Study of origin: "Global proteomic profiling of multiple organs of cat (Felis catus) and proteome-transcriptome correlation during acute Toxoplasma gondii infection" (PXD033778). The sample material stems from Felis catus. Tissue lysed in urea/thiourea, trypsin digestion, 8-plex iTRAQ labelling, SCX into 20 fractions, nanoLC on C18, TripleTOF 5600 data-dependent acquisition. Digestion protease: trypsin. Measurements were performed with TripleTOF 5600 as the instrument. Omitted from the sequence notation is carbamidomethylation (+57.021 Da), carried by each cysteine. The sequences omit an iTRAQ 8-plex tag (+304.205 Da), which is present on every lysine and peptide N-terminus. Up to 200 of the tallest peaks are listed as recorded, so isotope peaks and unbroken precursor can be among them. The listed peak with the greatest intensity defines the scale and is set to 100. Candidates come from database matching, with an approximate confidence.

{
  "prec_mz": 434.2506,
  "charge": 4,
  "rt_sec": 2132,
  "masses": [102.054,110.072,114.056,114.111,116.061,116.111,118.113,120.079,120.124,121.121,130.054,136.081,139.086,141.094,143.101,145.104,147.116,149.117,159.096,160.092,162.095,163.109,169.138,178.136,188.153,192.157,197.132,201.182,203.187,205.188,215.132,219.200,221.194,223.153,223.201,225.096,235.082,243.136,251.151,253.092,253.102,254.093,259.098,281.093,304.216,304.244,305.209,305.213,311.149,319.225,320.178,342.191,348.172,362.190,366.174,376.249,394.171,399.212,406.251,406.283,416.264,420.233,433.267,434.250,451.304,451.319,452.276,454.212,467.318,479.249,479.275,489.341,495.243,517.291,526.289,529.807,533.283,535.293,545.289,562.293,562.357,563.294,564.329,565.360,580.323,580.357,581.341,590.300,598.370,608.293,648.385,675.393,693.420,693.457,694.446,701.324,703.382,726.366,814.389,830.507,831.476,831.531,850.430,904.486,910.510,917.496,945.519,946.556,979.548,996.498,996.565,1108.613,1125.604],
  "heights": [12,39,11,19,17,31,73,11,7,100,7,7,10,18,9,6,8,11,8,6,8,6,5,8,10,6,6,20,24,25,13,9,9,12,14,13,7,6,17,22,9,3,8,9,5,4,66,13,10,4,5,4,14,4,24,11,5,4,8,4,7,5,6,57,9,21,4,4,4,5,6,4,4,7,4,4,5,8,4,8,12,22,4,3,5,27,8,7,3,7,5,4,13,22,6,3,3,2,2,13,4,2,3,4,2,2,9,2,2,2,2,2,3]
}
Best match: EELLDHLEK (prob. 99%)
PTMs: only the fixed ones
Chemical formula: C63[13C]14H128N18[15N]2O24
Calculated mass: 1732.9821 Da
Precursor mass error: -5.1 ppm
Matched intensity: 47%
Bonds covered: 7 of 8
Marked peaks: imm E 102.054, imm H 110.072, tag reporter 114.111, tag reporter 116.111, tag reporter 118.113, tag reporter 121.121, intact tag 305.209, internal-LDH 366.174, a1 406.251, parent^4+ 434.250, y1 451.319, y6^2+ 529.807, a2 535.293, b2-H2O 545.289, y2-H2O 562.357, b2 563.294, y2 580.357, a3 648.385, y3 693.457, y4 830.507, b5 904.486, y5 945.519